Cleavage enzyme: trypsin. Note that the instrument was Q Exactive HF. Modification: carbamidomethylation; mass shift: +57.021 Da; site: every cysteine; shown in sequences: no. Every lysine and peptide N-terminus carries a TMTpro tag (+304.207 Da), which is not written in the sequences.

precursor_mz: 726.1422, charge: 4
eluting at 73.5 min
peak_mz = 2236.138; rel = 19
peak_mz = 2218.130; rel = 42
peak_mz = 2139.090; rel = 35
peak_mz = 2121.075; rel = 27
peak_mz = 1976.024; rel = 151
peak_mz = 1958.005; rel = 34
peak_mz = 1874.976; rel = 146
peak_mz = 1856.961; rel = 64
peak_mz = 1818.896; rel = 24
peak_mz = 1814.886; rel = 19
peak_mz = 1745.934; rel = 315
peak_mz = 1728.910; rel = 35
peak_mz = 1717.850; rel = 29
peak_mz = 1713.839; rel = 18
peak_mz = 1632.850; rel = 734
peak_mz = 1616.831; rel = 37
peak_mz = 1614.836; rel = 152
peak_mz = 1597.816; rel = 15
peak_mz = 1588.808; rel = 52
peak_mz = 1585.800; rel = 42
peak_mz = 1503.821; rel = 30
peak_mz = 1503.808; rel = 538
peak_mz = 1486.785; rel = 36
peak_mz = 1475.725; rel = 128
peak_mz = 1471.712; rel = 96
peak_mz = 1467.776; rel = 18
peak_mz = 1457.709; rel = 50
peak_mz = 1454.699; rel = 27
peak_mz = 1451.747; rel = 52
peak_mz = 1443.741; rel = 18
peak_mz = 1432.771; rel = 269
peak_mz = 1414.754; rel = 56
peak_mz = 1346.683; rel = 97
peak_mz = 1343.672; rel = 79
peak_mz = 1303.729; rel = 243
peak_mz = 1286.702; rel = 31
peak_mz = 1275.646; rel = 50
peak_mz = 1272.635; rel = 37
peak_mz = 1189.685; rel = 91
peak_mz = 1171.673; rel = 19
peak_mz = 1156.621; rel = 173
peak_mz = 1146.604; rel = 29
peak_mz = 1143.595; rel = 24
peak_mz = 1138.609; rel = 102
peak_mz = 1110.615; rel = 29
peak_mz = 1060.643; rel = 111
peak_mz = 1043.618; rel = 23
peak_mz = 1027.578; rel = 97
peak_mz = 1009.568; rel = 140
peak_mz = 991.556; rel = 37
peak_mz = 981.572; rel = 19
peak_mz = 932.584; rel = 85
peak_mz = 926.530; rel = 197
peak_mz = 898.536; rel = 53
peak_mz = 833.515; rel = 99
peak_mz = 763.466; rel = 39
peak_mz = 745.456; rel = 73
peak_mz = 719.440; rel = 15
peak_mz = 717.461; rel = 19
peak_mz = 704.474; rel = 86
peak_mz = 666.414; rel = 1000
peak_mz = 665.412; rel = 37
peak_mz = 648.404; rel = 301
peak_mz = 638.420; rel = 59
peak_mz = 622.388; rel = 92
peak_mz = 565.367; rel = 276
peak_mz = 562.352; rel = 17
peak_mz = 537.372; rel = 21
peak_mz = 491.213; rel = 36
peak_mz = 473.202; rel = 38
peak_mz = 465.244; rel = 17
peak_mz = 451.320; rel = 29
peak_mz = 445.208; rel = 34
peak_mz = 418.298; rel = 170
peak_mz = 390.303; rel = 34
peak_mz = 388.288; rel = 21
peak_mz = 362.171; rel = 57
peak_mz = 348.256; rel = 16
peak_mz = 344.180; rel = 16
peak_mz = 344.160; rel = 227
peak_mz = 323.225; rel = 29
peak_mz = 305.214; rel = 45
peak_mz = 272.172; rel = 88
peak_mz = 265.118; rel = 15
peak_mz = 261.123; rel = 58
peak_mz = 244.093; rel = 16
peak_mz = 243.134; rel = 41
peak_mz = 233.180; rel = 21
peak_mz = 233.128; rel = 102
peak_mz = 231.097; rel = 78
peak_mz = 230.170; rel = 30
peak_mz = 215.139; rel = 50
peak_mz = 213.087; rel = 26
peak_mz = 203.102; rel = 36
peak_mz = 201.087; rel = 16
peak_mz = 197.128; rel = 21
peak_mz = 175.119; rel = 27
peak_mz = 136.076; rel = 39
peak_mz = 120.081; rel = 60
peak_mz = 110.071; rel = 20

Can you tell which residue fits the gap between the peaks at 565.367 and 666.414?
Measured gap 101.047 versus residue mass 101.048: a match to threonine (T).

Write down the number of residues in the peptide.
19 amino acid residues.

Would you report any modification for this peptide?
Negative.

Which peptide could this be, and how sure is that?
1. LFTPYTEIEAENEQVEKPR | 99%

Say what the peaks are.
| m/z | ion |
|---|---|
| 175.12 | y1 |
| 272.17 | y2 |
| 704.47 | y3 |
| 833.52 | y4 |
| 932.58 | y5 |
| 1060.64 | y6 |
| 1189.69 | y7 |
| 1303.73 | y8 |
| 1432.77 | y9 |
| 1503.81 | y10 |
| 1632.85 | y11 |
| 1745.93 | y12 |
| 1874.98 | y13 |
| 1976.02 | y14 |
| 2139.09 | y15 |
| 2236.14 | y16 |
| 418.30 | b1 |
| 565.37 | b2 |
| 666.41 | b3 |
| 763.47 | b4 |
| 926.53 | b5 |
| 1027.58 | b6 |
| 1156.62 | b7 |
| 1043.62 | y6-NH3 |
| 1171.67 | y7-H2O |
| 1286.70 | y8-NH3 |
| 1414.75 | y9-H2O |
| 1486.79 | y10-NH3 |
| 1614.84 | y11-H2O |
| 1728.91 | y12-NH3 |
| 1856.96 | y13-H2O |
| 1958.01 | y14-H2O |
| 2121.08 | y15-H2O |
| 2218.13 | y16-H2O |
| 648.40 | b3-H2O |
| 745.46 | b4-H2O |
| 1009.57 | b6-H2O |
| 1138.61 | b7-H2O |
| 390.30 | a1 |
| 537.37 | a2 |
| 638.42 | a3 |
| 898.54 | a5 |
| 201.09 | EA internal |
| 203.10 | TE-CO internal |
| 213.09 | TE-H2O internal |
| 215.14 | EI-CO internal |
| 231.10 | TE internal |
| 233.13 | PY-CO internal |
| 243.13 | EI internal |
| 244.09 | EN internal |
| 261.12 | PY internal |
| 265.12 | YT internal |
| 344.16 | TPY-H2O internal |
| 344.18 | TEI internal |
| 362.17 | TPY internal |
| 491.21 | PYTE internal |
| 562.35 | EK internal |
| 120.08 | imm F |
| 136.08 | imm Y |
| 305.21 | cleaved tag |